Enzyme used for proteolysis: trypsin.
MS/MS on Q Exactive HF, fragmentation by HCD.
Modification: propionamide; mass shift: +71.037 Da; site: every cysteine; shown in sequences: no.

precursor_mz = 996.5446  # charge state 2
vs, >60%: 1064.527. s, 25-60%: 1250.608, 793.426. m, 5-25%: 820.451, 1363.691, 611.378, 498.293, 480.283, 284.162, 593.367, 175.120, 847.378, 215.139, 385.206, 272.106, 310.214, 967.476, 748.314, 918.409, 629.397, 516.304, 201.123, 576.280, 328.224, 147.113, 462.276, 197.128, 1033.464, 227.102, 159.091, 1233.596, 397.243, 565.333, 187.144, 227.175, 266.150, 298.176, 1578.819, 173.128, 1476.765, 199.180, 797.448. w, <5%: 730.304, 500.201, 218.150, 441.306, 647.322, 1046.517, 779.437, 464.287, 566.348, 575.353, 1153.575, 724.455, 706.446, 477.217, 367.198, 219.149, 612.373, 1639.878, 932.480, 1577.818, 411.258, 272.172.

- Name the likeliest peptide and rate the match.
  LSTLTLLWPCPMTFVAK, 99%

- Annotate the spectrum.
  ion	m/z
y1	147.113
y2	218.150
y4	464.287
y5	565.333
y7	793.426
y8	967.476
y9	1064.527
y10	1250.608
y11	1363.691
y12	1476.765
y13	1577.818
b2	201.123
b5	516.304
y9-H2O	1046.517
b3-H2O	284.162
b4-H2O	397.243
b5-H2O	498.293
b6-H2O	611.378
b7-H2O	724.455
a2	173.128
internal TL-CO	187.144
internal TL-H2O	197.128
internal LL-CO	199.180
internal TL	215.139
internal LL	227.175
internal PC	272.106
internal LTL-H2O	310.214
internal LTL	328.224
internal LTLL	441.306
internal PMTF	477.217
internal PCPM	500.201
internal PMTFVA	647.322
internal PCPMTF	748.314
W immonium	159.091
y13 iso1	1578.819

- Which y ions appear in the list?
  y1, y2, y4, y5, y7, y8, y9, y10, y11, y12 and y13.

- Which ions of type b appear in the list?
  b2 and b5.